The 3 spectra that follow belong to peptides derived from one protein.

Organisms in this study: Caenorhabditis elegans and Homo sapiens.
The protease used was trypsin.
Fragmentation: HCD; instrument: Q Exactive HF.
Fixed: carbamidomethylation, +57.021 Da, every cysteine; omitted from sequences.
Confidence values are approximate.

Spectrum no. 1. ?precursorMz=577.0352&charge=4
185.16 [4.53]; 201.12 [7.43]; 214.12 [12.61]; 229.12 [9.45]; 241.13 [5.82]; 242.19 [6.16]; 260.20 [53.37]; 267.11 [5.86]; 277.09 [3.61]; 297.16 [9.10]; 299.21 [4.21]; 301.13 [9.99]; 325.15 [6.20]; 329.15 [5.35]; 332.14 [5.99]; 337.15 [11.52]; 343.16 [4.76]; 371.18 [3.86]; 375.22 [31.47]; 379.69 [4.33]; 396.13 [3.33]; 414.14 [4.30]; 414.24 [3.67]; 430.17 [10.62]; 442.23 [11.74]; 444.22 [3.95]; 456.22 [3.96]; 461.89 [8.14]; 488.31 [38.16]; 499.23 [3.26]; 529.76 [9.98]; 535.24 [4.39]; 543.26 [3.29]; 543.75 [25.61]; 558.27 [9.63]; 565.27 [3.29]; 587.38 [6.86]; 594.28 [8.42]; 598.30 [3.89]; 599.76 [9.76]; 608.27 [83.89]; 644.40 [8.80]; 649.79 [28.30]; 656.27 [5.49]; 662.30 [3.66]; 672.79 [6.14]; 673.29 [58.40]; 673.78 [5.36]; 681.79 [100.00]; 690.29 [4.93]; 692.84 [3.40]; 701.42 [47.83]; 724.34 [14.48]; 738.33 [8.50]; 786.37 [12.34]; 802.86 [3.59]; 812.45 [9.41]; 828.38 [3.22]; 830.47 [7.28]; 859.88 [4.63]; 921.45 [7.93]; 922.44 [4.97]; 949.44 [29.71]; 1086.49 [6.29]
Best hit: TREGNDLYHEM[+15.9949]IEGGVIDLK
Confidence in the match: very high
Peak assignments:
- 201.12: internal DL-CO
- 214.12: internal GGV
- 229.12: internal DL
- 241.13: b2-NH3
- 242.19: y2-H2O
- 260.20: y2
- 267.11: internal HE
- 277.09: internal EM[+15.9949]
- 337.15: b6^2
- 343.16: internal NDL
- 375.22: y3
- 396.13: internal HEM[+15.9949]-H2O
- 414.14: internal HEM[+15.9949]
- 430.17: internal YHE
- 444.22: b4
- 488.31: y4
- 535.24: b9-NH3^2
- 543.26: internal LYHE
- 543.75: b9^2
- 558.27: b5
- 587.38: y5
- 599.76: b10-NH3^2
- 608.27: b10^2
- 644.40: y6
- 656.27: b6-NH3
- 672.79: b11-H2O^2
- 673.29: b6
- 681.79: b11^2
- 701.42: y7
- 738.33: b12^2
- 786.37: b7
- 802.86: b13^2
- 812.45: y8-H2O
- 830.47: y8
- 859.88: b15^2
- 922.44: y16-H2O^2
- 949.44: b8
- 1086.49: b9

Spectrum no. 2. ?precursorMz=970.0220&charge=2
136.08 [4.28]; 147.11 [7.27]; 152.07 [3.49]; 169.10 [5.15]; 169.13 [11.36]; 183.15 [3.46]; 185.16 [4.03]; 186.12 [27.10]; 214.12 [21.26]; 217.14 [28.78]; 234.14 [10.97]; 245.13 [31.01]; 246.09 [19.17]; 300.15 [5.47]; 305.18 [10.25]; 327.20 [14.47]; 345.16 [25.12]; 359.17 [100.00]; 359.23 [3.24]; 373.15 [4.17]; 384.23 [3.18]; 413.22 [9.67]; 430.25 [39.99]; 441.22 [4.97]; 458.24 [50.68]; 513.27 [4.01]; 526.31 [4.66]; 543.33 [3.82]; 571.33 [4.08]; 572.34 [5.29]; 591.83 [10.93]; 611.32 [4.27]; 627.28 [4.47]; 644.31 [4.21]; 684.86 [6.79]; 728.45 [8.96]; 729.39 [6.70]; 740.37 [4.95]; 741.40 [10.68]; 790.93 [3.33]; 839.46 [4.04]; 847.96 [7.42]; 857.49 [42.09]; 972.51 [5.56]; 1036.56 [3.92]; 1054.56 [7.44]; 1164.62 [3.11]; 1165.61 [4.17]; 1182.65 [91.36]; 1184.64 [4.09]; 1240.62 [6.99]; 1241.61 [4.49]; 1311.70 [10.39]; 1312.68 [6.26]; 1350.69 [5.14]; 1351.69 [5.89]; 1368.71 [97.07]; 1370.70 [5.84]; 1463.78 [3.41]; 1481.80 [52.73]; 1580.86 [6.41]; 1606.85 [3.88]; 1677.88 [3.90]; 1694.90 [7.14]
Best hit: IMNVIGEPIDERGPIASK
Confidence in the match: very high
Peak assignments:
- 147.11: y1
- 186.12: internal NV-CO
- 214.12: internal NV
- 217.14: a2
- 234.14: y2
- 245.13: b2
- 246.09: internal MN
- 300.15: internal IGE
- 305.18: y3
- 327.20: internal NVI
- 345.16: internal MNV
- 359.17: b3
- 384.23: internal NVIG
- 430.25: a4
- 441.22: b4-NH3
- 458.24: b4
- 543.33: a5
- 571.33: b5
- 572.34: y6
- 591.83: y11^2
- 611.32: b6-NH3
- 684.86: y13^2
- 728.45: y7
- 740.37: b7-NH3
- 741.40: y14^2
- 790.93: y15^2
- 839.46: y8-H2O
- 847.96: y16^2
- 857.49: y8
- 972.51: y9
- 1165.61: y11-NH3
- 1182.65: y11
- 1311.70: y12
- 1351.69: y13-NH3
- 1368.71: y13
- 1463.78: y14-H2O
- 1481.80: y14
- 1580.86: y15
- 1677.88: y16-NH3
- 1694.90: y16

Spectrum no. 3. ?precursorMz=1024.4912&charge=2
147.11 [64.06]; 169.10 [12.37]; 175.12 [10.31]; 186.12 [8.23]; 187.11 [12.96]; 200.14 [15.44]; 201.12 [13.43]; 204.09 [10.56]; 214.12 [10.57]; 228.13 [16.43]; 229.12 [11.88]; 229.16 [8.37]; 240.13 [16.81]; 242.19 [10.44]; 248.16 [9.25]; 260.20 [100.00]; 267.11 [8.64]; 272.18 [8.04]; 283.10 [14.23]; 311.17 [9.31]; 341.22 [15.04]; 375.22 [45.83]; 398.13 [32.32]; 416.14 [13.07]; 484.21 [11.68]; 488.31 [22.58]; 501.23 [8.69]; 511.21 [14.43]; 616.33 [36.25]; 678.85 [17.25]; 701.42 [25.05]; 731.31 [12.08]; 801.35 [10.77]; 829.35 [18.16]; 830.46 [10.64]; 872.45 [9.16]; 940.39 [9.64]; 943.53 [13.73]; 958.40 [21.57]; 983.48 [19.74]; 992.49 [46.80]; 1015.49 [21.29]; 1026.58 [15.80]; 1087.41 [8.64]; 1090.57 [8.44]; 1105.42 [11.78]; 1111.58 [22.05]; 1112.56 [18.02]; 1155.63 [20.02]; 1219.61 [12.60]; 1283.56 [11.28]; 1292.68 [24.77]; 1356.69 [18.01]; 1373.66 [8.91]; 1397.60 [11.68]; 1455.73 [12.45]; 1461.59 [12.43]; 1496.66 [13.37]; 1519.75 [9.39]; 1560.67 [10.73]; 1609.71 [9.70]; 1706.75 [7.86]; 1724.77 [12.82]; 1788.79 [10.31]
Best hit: EGNDLYHEM[+15.9949]IEGGVIDLK
Confidence in the match: very high
Peak assignments:
- 147.11: y1
- 201.12: internal DL-CO
- 214.12: internal GGV
- 229.12: internal DL
- 242.19: y2-H2O
- 260.20: y2
- 267.11: internal HE
- 283.10: b3-H2O
- 375.22: y3
- 398.13: b4-H2O
- 416.14: b4
- 488.31: y4
- 511.21: b5-H2O
- 678.85: y12^2
- 701.42: y7
- 731.31: b13^2
- 801.35: a7
- 829.35: b7
- 830.46: y8
- 940.39: b8-H2O
- 958.40: b8
- 992.49: p-CH4SO^2
- 1015.49: p-H2O^2
- 1026.58: y10-CH4SO
- 1087.41: b9-H2O
- 1090.57: y10
- 1105.42: b9
- 1155.63: y11-CH4SO
- 1219.61: y11
- 1283.56: b11-CH4SO
- 1292.68: y12-CH4SO
- 1356.69: y12
- 1397.60: b13-CH4SO
- 1461.59: b13
- 1519.75: y13
- 1560.67: b14
- 1724.77: b16-CH4SO
- 1788.79: b16

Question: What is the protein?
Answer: ATP synthase subunit beta, mitochondrial (atp-2, P46561, Caenorhabditis elegans).

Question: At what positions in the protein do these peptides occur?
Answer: IMNVIGEPIDERGPIASK (153-170), TREGNDLYHEMIEGGVIDLK (249-268), EGNDLYHEMIEGGVIDLK (251-268).

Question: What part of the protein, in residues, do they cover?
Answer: The protein has 538 residues and they cover 38 of them (7%).